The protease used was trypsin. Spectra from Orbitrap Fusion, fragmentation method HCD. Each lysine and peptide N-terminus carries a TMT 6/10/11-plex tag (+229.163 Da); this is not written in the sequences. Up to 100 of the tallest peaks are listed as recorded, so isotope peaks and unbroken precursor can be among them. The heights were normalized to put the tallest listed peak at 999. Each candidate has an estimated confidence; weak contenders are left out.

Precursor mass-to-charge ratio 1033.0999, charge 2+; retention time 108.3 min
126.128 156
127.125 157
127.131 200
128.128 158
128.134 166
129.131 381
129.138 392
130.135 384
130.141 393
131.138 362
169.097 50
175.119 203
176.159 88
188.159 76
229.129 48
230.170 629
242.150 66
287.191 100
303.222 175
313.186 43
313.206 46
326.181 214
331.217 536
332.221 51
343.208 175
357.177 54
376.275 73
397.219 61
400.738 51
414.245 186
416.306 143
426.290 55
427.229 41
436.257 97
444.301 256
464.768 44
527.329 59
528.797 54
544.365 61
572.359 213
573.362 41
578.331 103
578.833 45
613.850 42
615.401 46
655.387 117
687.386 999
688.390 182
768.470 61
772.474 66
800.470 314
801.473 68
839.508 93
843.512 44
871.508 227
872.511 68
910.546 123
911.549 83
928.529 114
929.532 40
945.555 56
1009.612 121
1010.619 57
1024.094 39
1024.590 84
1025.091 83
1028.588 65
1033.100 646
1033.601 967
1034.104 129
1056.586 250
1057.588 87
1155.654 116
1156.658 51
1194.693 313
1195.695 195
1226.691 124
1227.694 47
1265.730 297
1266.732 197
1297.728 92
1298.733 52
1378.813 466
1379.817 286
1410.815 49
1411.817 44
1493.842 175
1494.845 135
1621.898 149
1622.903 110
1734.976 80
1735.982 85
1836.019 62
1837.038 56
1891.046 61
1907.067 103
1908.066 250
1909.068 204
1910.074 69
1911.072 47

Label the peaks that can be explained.
175.119 -> y1 +R, 343.208 -> y3 +PA, 414.245 -> y4 +A, 527.329 -> y5 +I, 655.387 -> y6 +Q, 768.470 -> y7 +I, 839.508 -> y8 +A, 910.546 -> y9 +A, 1009.612 -> y10 +V, 1194.693 -> y12 +GQ, 1265.730 -> y13 +A, 1378.813 -> y14 +L, 1493.842 -> y15 +D, 1621.898 -> y16 +Q, 1734.976 -> y17 +I, 331.217 -> b1 +T, 444.301 -> b2 +I, 572.359 -> b3 +Q, 687.386 -> b4 +D, 800.470 -> b5 +L, 871.508 -> b6 +A, 928.529 -> b7 +G, 1056.586 -> b8 +Q, 1155.654 -> b9 +V, 1226.691 -> b10 +A, 1297.728 -> b11 +A, 1410.815 -> b12 +I, 229.129 -> y2-NH3, 326.181 -> y3-NH3, 397.219 -> y4-NH3, 426.290 -> b2-H2O, 303.222 -> a1, 416.306 -> a2, 544.365 -> a3, 772.474 -> a5, 843.512 -> a6, 1028.588 -> a8, 1024.094 -> parent-H2O 2+, 1024.590 -> parent-NH3 2+, 1033.100 -> parent 2+, 169.097 -> internal-AP, 242.150 -> internal-IQ, 313.186 -> internal-AIQ, 357.177 -> internal-IQD, 230.170 -> whole tag, 126.128 -> reporter, 127.125 -> reporter, 127.131 -> reporter, 128.128 -> reporter, 128.134 -> reporter, 129.131 -> reporter, 129.138 -> reporter, 130.135 -> reporter, 130.141 -> reporter, 131.138 -> reporter, 332.221 -> b1 isotope, 573.362 -> b3 isotope, 688.390 -> b4 isotope, 801.473 -> b5 isotope, 872.511 -> b6 isotope, 911.549 -> y9 isotope, 929.532 -> b7 isotope, 1010.619 -> y10 isotope, 1025.091 -> parent-NH3 2+ isotope, 1033.601 -> parent 2+ isotope, 1034.104 -> parent 2+ 2nd isotope, 1057.588 -> b8 isotope, 1156.658 -> b9 isotope, 1195.695 -> y12 isotope, 1227.694 -> b10 isotope, 1266.732 -> y13 isotope, 1298.733 -> b11 isotope, 1379.817 -> y14 isotope, 1411.817 -> b12 isotope, 1494.845 -> y15 isotope, 1622.903 -> y16 isotope, 1735.982 -> y17 isotope

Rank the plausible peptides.
TIQDLAGQVAAIQIAPAR - 99%